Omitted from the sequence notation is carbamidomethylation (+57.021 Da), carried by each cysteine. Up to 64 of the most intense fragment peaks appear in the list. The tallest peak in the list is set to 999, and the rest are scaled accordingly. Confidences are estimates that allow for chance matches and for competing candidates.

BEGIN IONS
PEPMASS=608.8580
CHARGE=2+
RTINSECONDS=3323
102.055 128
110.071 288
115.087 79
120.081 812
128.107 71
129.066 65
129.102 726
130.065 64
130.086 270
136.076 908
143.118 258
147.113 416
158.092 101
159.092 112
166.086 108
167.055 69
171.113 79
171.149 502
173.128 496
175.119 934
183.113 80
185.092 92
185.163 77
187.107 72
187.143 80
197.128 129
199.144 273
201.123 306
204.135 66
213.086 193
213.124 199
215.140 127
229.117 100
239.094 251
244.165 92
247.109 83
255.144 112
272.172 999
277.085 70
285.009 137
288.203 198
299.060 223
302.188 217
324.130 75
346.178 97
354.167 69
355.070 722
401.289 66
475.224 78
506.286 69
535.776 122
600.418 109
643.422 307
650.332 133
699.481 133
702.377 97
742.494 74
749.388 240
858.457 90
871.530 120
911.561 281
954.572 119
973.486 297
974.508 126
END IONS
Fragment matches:
m/z 102.055: immonium E
m/z 158.092: y1-NH3
m/z 171.149: a2
m/z 175.119: y1
m/z 199.144: b2
m/z 288.203: y2
m/z 346.178: b3
m/z 401.289: y3
m/z 475.224: b4
m/z 643.422: y5
m/z 742.494: y6
m/z 871.530: y7
m/z 954.572: y8-CH4SO
Putative peptide: VVM(+15.99)EVAK(+43.01)LIR
Match confidence: 85%
Alternative assignments: none
Mods: oxidation on M3 and carbamylation on K7; Precursor mass error: +0.4 ppm; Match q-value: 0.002; Organism: Phaeodactylum tricornutum; Measured neutral mass: 1215.701 Da; Stretches of unproven order: A6-K7

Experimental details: The sample under study is from Phaeodactylum tricornutum. 20 µg protein stacked in NuPAGE gel, in-gel trypsin digestion, tip-based strong cation exchange into 4 fractions, C18 desalting; nanoLC (Reprosil C18, 140 min gradient) on Q Exactive HF, data-dependent MS/MS. Experimental condition: strain: Pt1 CCMP2561; material: cells; time: 7 days. For digestion, trypsin was used. Instrument = Q Exactive HF; fragmentation = HCD.